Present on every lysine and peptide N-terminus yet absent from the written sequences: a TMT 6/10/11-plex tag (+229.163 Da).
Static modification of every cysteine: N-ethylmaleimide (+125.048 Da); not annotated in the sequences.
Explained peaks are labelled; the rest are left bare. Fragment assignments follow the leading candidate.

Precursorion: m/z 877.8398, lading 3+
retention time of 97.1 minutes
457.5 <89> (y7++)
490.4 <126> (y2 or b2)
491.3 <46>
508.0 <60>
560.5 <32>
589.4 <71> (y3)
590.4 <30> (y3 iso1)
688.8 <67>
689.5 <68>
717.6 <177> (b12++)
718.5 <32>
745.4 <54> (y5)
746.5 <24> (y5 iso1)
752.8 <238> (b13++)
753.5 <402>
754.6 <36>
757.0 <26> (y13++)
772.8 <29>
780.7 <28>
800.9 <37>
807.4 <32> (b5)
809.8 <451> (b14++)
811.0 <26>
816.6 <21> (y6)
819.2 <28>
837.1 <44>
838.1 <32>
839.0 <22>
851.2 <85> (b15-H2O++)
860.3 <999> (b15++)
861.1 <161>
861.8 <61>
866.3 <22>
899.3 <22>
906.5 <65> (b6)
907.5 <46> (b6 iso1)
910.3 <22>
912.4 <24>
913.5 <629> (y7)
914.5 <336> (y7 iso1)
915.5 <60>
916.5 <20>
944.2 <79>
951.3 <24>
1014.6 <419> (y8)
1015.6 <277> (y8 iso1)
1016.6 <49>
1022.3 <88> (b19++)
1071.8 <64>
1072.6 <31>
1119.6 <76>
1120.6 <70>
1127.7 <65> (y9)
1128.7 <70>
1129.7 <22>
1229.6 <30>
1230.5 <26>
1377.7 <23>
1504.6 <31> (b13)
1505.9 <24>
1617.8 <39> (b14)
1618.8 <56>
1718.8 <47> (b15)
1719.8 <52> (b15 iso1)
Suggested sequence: FLPGYVGGVQEGAITPAGVVNK
Confidence: confident
Modifications: only the fixed ones | Elemental formula: C116[13C]8H197N27[15N]2O33 | Calculated monoisotopic mass: 2630.4838 Da | Precursor mass error: +5.2 ppm | Matched intensity: 69% | Cleavages seen: 10 of 21 | From protein: 7-dehydrocholesterol reductase (Dhcr7, O88455) | Residues: 117-138 | Protein's organism: Mus musculus | Precursor neutral mass: 2630.498 Da

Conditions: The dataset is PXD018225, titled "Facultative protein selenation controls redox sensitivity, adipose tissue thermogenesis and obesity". Species sampled: Mus musculus. Protease for the digest: trypsin. Instrument used: LTQ Orbitrap Velos. Fragmentation used: CID. Fragment m/z values are accurate only to about 0.5.